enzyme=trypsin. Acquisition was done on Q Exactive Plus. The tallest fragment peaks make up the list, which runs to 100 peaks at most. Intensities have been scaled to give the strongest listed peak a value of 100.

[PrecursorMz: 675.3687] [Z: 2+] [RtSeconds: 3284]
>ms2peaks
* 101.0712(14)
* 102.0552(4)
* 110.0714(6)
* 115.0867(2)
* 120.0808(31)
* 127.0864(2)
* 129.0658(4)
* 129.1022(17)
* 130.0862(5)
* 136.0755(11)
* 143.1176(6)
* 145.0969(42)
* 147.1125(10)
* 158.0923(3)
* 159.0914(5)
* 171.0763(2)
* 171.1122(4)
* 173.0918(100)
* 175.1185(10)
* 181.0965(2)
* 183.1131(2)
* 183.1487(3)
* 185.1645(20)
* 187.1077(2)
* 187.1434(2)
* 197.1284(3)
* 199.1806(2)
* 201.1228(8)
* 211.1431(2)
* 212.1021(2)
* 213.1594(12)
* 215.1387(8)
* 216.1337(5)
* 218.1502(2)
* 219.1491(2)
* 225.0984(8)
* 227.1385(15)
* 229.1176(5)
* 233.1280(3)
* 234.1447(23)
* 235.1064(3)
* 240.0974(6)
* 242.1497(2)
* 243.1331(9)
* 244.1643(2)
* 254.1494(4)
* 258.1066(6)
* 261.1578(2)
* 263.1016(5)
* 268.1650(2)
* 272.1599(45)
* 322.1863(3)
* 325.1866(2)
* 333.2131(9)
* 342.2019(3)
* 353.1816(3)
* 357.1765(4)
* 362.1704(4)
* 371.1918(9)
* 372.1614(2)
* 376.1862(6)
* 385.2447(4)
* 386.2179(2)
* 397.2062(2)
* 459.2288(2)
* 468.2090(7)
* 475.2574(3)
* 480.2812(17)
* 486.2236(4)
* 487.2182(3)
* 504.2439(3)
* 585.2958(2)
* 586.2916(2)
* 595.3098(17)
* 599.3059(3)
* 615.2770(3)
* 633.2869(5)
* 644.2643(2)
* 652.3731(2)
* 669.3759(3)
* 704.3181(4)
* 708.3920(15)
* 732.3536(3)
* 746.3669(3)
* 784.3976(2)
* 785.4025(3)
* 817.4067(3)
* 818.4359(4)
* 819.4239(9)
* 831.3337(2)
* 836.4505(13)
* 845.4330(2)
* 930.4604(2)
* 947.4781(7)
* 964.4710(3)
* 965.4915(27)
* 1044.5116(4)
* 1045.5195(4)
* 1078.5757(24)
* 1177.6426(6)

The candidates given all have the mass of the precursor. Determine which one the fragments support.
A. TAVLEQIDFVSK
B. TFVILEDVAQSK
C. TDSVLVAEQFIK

Answer: A (TAVLEQIDFVSK). b and y ions matched: 13 for A, 3 for B and 1 for C.

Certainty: almost certain, 99%
Fragment ions: 147.1125 (y1); 234.1447 (y2); 333.2131 (y3); 480.2812 (y4); 595.3098 (y5); 708.3920 (y6); 836.4505 (y7); 965.4915 (y8); 1078.5757 (y9); 1177.6426 (y10); 173.0918 (b2); 272.1599 (b3); 385.2447 (b4); 129.1022 (y1-H2O); 130.0862 (y1-NH3); 216.1337 (y2-H2O); 818.4359 (y7-H2O); 819.4239 (y7-NH3); 947.4781 (y8-H2O); 254.1494 (b3-H2O); 145.0969 (a2); 244.1643 (a3); 143.1176 (AV-CO internal); 171.1122 (AV internal); 185.1645 (VL-CO internal); 187.1077 (VS internal); 201.1228 (ID-CO internal); 213.1594 (VL internal); 215.1387 (LE-CO internal); 229.1176 (ID internal); 235.1064 (DF-CO internal); 240.0974 (EQ-H2O internal); 242.1497 (QI internal); 243.1331 (LE internal); 258.1066 (EQ internal); 263.1016 (DF internal); 342.2019 (VLE internal); 353.1816 (LEQ-H2O internal); 357.1765 (QID internal); 362.1704 (DFV internal); 371.1918 (LEQ internal); 376.1862 (IDF internal); 475.2574 (IDFV internal); 504.2439 (QIDF internal); 101.0712 (imm Q); 102.0552 (imm E); 120.0808 (imm F)